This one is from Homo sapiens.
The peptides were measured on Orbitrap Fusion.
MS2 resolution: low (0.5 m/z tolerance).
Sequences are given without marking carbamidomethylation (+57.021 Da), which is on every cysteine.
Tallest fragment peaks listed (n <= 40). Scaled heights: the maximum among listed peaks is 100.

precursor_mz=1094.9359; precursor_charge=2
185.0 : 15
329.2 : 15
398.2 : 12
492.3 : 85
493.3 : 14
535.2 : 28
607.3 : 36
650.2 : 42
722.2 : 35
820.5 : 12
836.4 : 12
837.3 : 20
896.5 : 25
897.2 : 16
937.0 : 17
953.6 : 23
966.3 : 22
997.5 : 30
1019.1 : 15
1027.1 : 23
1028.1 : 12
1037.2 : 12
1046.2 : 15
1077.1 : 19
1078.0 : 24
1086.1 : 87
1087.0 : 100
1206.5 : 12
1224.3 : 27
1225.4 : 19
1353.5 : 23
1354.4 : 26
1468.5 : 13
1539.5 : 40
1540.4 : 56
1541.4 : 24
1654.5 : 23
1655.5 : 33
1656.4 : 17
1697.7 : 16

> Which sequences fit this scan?
K[+8.0142]FNHDGEEEEEDDDYGSR[+10.0083]
Probability correct: 0.99

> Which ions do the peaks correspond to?
185.0 [y1] | 329.2 [y3] | 398.2 [b3] | 492.3 [y4] | 493.3 [y4 isotope] | 535.2 [b4] | 607.3 [y5] | 650.2 [b5] | 722.2 [y6] | 836.4 [b7] | 837.3 [y7] | 896.5 [y15^2+] | 953.6 [y16^2+] | 966.3 [y8] | 1027.1 [y17^2+] | 1086.1 [prec-H2O^2+] | 1206.5 [b10-NH3] | 1224.3 [y10] | 1225.4 [y10 isotope] | 1353.5 [y11] | 1539.5 [y13] | 1654.5 [y14] | 1697.7 [b14]

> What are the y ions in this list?
y1, y3, y4, y5, y6, y7, y8, y10, y11, y13, y14, y15, y16 and y17.

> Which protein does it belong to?
Zinc finger CCCH domain-containing protein 14 (ZC3H14, Q6PJT7), residues 307 to 324.

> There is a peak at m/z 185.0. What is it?
The ion at m/z 185.0 is y1, corresponding to the last residue (R), charge 1+.

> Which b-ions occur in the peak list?
b3, b4, b5, b7 and b14.